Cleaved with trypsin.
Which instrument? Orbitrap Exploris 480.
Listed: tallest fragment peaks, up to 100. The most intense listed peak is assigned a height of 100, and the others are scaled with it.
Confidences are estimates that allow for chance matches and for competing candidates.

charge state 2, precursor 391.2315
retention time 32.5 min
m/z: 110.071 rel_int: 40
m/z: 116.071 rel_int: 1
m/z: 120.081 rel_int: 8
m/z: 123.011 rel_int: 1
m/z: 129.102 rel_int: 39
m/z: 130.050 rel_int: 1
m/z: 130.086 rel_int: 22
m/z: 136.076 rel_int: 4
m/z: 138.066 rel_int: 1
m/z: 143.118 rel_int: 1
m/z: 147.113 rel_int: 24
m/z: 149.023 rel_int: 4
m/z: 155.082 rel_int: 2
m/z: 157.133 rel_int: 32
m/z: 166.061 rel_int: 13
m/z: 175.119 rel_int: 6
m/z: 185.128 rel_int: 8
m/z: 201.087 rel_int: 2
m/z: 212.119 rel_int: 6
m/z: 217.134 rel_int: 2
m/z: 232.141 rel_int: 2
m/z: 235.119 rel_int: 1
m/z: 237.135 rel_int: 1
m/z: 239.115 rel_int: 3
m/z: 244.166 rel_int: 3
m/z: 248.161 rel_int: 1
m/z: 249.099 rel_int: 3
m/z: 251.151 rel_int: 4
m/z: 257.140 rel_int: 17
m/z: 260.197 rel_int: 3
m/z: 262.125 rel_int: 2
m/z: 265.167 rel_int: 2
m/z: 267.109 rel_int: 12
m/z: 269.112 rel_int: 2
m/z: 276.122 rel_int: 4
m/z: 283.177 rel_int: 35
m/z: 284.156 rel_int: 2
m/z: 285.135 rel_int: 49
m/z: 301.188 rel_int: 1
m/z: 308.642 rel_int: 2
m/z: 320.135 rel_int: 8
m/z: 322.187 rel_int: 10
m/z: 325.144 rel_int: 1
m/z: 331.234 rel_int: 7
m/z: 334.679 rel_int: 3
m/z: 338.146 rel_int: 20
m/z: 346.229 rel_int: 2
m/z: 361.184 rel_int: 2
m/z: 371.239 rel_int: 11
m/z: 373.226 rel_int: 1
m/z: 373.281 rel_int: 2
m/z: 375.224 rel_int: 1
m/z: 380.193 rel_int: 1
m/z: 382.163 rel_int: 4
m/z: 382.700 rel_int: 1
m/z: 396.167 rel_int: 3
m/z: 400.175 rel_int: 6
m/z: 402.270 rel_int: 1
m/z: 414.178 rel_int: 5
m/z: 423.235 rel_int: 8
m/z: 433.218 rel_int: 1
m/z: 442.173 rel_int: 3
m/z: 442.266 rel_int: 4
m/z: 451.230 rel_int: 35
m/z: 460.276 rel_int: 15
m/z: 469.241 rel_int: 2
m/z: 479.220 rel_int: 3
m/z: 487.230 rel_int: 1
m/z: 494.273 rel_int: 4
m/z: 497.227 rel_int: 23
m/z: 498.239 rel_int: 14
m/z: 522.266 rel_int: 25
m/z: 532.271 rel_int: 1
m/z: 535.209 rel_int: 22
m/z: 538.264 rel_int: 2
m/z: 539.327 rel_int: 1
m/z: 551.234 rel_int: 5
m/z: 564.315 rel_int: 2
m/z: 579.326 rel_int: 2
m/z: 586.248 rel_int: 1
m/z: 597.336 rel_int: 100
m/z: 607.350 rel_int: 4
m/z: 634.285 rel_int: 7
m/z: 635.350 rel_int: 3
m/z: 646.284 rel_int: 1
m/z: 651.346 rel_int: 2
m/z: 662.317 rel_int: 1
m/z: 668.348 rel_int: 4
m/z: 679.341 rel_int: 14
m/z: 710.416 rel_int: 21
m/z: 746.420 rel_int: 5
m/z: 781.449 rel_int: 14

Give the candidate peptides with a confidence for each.
ALHEAIK, probability 0.99

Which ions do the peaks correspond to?
y5 at 597.336 | immonium H at 110.071 | y1-H2O at 129.102 | b4 at 451.230 | a2 at 157.133 | b5 at 522.266 | y1 at 147.113 | y1-NH3 at 130.086 | y6 at 710.416 | internal HEA at 338.146 | y4 at 460.276 | internal HE at 267.109 | b3 at 322.187 | internal HEA-H2O at 320.135 | a4 at 423.235 | b2 at 185.128 | y3 at 331.234 | a5 at 494.273 | internal LH at 251.151 | y4-H2O at 442.266 | b6 at 635.350 | internal HE-H2O at 249.099 | internal HE-CO at 239.115 | y2 at 260.197 | internal EA at 201.087 | y5-H2O at 579.326 | internal LHE at 380.193 | b4-H2O at 433.218

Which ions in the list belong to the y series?
y1, y2, y3, y4, y5 and y6.

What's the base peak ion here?
At m/z 597.336 the ion is y5, which denotes the last 5 residues (HEAIK), charge 1+.